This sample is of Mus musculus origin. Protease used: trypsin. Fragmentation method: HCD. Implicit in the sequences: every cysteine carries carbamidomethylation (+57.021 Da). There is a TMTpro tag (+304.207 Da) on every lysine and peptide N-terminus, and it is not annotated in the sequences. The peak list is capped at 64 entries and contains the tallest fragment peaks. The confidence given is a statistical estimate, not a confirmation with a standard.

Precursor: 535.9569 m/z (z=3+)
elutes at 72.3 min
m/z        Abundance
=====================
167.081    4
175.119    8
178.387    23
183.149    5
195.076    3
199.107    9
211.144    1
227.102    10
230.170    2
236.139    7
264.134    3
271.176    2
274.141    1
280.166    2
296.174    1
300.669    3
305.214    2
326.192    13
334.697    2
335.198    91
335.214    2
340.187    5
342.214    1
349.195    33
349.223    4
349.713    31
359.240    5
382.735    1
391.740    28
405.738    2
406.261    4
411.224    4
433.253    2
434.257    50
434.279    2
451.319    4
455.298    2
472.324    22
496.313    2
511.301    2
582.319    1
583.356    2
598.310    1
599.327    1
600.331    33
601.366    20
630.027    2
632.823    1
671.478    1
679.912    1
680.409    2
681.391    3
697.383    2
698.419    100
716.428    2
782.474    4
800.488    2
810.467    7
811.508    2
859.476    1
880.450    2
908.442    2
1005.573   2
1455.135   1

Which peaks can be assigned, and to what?
175.119 y1+ | 359.240 y3+ | 472.324 y4+ | 601.366 y5+ | 698.419 y6+ | 349.713 y6++ | 811.508 y7+ | 434.257 b1+ | 908.442 b5+ | 271.176 y2-NH3+ | 342.214 y3-NH3+ | 455.298 y4-NH3+ | 583.356 y5-H2O+ | 680.409 y6-H2O+ | 681.391 y6-NH3+ | 600.331 b3-H3PO4+ | 697.383 b4-H3PO4+ | 810.467 b5-H3PO4+ | 880.450 a5+ | 183.149 internal PL-CO | 199.107 internal PE-CO | 211.144 internal PL | 227.102 internal PE | 340.187 internal LPE | 411.224 internal PELA | 305.214 whole tag

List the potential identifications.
{"EPS(ph)PLPELALR": "almost certain, 99%"}